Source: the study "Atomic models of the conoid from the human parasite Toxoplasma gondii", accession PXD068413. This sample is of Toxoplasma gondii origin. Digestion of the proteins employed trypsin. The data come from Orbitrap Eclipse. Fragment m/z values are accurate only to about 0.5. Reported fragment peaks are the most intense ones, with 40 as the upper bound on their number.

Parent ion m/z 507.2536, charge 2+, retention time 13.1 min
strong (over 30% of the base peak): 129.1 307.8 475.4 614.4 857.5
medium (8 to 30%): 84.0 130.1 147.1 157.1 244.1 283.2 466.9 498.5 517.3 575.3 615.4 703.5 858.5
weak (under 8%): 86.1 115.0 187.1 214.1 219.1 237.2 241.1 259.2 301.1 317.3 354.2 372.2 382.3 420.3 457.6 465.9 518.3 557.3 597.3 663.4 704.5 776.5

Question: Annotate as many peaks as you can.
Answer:
ion	m/z
y4	420.3
y5	517.3
y5²⁺	259.2
y6	614.4
y6²⁺	307.8
y9	857.5
b2	157.1
b3	214.1
y2-H2O	244.1
y6-NH3	597.3
b5-H2O	382.3
a2	129.1
prec-H2O²⁺	498.5
y5 M+1	518.3
y6 M+1	615.4
y9 M+1	858.5

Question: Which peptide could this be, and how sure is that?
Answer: GVGGEPPASSR, probability 99%

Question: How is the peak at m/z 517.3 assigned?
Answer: The ion at m/z 517.3 is y5, corresponding to the last 5 residues (PASSR), charge 1+.

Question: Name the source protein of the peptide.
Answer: Uncharacterized protein (TGME49_291880, S8EXB5), residues 23 to 33.

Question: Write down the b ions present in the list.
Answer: b2 and b3.

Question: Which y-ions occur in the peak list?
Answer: y4, y5, y6 and y9.